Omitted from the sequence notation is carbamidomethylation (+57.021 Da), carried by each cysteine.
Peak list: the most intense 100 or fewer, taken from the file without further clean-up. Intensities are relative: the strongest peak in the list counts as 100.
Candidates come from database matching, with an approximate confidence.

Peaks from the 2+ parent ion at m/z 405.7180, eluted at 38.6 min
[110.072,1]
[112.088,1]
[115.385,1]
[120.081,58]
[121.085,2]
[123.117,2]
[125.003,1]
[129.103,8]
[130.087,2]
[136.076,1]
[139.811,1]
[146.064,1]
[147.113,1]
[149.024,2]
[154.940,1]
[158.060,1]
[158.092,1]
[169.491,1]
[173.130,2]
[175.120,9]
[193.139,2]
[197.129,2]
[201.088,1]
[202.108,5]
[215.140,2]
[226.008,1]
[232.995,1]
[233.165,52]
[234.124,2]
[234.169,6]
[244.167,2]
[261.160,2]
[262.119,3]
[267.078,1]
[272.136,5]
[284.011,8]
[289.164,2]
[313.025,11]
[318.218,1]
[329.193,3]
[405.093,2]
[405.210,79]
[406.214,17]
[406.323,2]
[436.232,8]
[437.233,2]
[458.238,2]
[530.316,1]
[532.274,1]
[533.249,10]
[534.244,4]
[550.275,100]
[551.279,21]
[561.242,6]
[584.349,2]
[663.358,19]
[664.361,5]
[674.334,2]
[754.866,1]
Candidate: FINFNR, firm, 99%
Modifications: none | Error: +3.7 ppm | Intensity explained: 63% | Bond coverage: 5 of 5 | Precursor neutral mass: 809.421 Da | Order not fixed by the main ion series: none
Annotated peaks: y1 +R at 175.120 | y2 +N at 289.164 | y3 +F at 436.232 | y4 +N at 550.275 | y5 +I at 663.358 | b2 +FI at 261.160 | y1-NH3 at 158.092 | y2-NH3 at 272.136 | y4-NH3 at 533.249 | a2 at 233.165 | int. NF-CO at 234.124 | int. NF at 262.119 | R-NH3 immonium at 112.088 | F immonium at 120.081 | F immonium iso1 at 121.085 | a2 iso1 at 234.169 | y3 iso1 at 437.233 | y4 iso1 at 551.279 | y5 iso1 at 664.361

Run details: Sampled organism(s): Homo sapiens. Proteolytic enzyme: trypsin. Fragmentation = HCD.